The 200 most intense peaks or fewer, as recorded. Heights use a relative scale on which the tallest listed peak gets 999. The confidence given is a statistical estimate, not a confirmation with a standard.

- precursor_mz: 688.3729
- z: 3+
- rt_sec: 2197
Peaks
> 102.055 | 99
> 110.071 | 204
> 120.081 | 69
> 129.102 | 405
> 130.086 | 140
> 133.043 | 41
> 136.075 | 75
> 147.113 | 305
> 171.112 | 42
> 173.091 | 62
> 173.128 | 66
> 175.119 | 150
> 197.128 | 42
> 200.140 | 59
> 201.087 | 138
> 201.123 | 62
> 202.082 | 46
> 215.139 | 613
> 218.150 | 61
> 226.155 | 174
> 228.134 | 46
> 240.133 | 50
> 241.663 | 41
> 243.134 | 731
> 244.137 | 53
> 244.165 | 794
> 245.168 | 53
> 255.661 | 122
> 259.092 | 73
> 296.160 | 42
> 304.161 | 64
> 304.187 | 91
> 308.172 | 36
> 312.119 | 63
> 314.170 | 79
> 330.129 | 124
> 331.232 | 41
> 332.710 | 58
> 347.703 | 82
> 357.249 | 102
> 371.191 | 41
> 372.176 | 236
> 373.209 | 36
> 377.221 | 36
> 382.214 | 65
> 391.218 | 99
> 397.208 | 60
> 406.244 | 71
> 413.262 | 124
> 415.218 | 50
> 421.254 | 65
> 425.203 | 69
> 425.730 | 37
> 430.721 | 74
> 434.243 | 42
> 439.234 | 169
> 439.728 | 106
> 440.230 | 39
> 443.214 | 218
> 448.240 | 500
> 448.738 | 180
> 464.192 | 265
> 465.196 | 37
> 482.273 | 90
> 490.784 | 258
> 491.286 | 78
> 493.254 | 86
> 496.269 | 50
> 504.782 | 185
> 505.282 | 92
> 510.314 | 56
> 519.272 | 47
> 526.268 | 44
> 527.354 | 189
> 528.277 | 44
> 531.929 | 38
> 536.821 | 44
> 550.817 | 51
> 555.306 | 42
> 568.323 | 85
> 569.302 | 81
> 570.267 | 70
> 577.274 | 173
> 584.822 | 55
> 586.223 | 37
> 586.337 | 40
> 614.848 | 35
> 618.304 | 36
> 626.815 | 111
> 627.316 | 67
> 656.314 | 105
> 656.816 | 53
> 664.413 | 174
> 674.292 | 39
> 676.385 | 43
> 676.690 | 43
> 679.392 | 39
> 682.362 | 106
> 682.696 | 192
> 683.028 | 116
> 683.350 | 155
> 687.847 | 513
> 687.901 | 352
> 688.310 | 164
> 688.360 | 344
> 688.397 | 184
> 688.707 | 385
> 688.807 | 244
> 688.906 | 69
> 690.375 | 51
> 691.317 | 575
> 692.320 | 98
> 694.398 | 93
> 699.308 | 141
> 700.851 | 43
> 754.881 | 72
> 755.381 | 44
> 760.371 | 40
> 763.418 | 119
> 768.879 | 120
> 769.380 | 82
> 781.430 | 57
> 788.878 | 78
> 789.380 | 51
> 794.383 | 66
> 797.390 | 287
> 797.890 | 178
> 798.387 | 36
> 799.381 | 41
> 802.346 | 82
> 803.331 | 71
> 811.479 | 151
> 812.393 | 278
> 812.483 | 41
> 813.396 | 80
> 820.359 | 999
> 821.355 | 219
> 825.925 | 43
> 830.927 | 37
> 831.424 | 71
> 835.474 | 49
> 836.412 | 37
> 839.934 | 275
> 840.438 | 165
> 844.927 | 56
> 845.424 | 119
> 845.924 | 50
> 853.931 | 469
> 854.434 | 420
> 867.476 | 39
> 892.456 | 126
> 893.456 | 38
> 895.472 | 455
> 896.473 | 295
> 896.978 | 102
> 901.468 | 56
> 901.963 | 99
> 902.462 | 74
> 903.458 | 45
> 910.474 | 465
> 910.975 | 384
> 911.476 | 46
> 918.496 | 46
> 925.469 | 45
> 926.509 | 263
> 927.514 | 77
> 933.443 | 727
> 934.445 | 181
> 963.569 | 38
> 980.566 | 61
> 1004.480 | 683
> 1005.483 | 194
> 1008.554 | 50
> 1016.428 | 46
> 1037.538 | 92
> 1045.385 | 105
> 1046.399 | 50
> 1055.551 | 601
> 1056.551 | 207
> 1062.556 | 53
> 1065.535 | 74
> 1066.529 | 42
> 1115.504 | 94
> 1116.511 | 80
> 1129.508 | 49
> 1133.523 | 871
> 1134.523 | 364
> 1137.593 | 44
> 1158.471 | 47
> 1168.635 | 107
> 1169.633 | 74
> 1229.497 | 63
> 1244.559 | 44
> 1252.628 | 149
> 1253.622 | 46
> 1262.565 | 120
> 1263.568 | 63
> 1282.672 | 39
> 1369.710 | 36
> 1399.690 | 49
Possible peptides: {"KRGAPPSSNIEDFHGLLPK": "99%"}
Modified residues: none | Calculated monoisotopic mass: 2062.0960 Da | Mass error: +0.4 ppm | Explained intensity: 49% | Backbone bonds with an ion: 15 of 18 | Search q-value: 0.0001 | Protein match: Matrin-3 (MATR3, P43243) | Position in protein: 269-287 | Residues the ladder does not order: K1-A4
Peak annotations:
102.06 immonium E
110.07 immonium H
120.08 immonium F
129.10 y1-H2O
130.09 y1-NH3
147.11 y1
171.11 internal GL
200.14 internal NI-CO
202.08 internal SN
215.14 internal IE-CO
226.16 y2-H2O
228.13 internal NI
243.13 internal IE
244.14 internal IE M+1
244.17 y2
245.17 y2 M+1
255.66 b5^2
304.19 b6^2
308.17 internal HGL
332.71 y6^2
347.70 b7^2
357.25 y3
382.21 b8-H2O^2
391.22 b8^2
406.24 y7^2
413.26 b4
421.25 internal HGLL
439.23 b9-H2O^2
439.73 b9-NH3^2
440.23 b9-NH3^2 M+1
448.24 b9^2
448.74 b9^2 M+1
496.27 b10-NH3^2
504.78 b10^2
505.28 b10^2 M+1
510.31 b5
519.27 y9-H2O^2
527.35 y5
528.28 y9^2
569.30 b11^2
584.82 y10^2
618.30 b12-NH3^2
626.82 b12^2
627.32 b12^2 M+1
664.41 y6
676.39 b7-H2O
682.36 prec-H2O^3
682.70 prec-NH3^3
683.03 prec-NH3^3 M+1
694.40 b7
760.37 b14-NH3^2
763.42 b8-H2O
768.88 b14^2
769.38 b14^2 M+1
781.43 b8
788.88 b15-NH3^2
789.38 b15-NH3^2 M+1
797.39 b15^2
797.89 b15^2 M+1
798.39 b15^2 M+2
811.48 y7
812.48 y7 M+1
825.93 y15^2
844.93 b16-H2O^2
845.42 b16-NH3^2
845.92 b16-NH3^2 M+1
853.93 b16^2
854.43 b16^2 M+1
867.48 a9
895.47 b9
896.47 b9 M+1
901.47 b17-H2O^2
901.96 b17-NH3^2
902.46 b17-NH3^2 M+1
910.47 b17^2
910.98 b17^2 M+1
911.48 b17^2 M+2
926.51 y8
927.51 y8 M+1
980.57 a10
1008.55 b10
1037.54 y9-H2O
1055.55 y9
1056.55 y9 M+1
1137.59 b11
1168.64 y10
1169.63 y10 M+1
1252.63 b12
1253.62 b12 M+1
1282.67 y11
1369.71 y12
1399.69 b13

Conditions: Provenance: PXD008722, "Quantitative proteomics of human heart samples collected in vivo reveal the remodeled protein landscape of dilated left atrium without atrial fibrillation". Source organism: Homo sapiens. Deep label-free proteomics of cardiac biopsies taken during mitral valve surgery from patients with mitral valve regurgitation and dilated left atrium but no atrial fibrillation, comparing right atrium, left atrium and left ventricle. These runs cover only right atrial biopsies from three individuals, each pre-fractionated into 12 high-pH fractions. Experimental condition: material: right atrium biopsy; clinical group: mitral valve regurgitation; fraction: 4. Digest: trypsin. Measured on Q Exactive (HCD).